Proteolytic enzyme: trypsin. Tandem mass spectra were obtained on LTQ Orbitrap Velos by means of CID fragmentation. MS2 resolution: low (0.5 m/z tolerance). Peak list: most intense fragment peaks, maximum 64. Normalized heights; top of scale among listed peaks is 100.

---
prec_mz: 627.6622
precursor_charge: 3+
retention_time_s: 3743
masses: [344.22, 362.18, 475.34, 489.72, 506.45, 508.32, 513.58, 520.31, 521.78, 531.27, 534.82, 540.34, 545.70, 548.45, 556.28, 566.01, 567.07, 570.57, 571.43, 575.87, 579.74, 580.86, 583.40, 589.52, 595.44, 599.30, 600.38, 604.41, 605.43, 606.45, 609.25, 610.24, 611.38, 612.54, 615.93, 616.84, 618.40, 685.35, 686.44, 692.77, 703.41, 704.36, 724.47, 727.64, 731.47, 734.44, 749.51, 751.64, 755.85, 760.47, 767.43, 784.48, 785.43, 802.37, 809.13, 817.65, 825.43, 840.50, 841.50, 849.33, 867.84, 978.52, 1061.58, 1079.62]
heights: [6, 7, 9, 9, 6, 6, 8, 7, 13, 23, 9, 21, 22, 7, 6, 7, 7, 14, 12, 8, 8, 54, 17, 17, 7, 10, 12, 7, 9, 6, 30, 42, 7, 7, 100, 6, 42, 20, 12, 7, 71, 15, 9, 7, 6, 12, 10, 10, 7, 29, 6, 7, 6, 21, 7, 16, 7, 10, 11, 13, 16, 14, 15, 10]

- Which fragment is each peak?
  * 362.18 = y3
* 475.34 = y4
* 703.41 = y6
* 802.37 = y7
* 734.44 = b7
* 849.33 = b8
* 978.52 = b9
* 489.72 = b9++
* 1079.62 = b10
* 540.34 = b10++
* 760.47 = b14++
* 817.65 = b15++
* 867.84 = b16++
* 344.22 = y3-H2O
* 685.35 = y6-H2O
* 784.48 = y7-H2O
* 1061.58 = b10-H2O
* 531.27 = b10-H2O++
* 580.86 = b11-H2O++
* 751.64 = b14-H2O++
* 589.52 = y5 or y16+++
* 704.36 = y6 13C

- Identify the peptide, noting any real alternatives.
  DIHIAALDETVNNLNTK 99%

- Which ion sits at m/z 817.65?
  m/z 817.65: b15++, the first 15 residues (DIHIAALDETVNNLN), charge 2+.

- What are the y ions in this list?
  y3, y4, y6 and y7.

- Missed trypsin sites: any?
  None.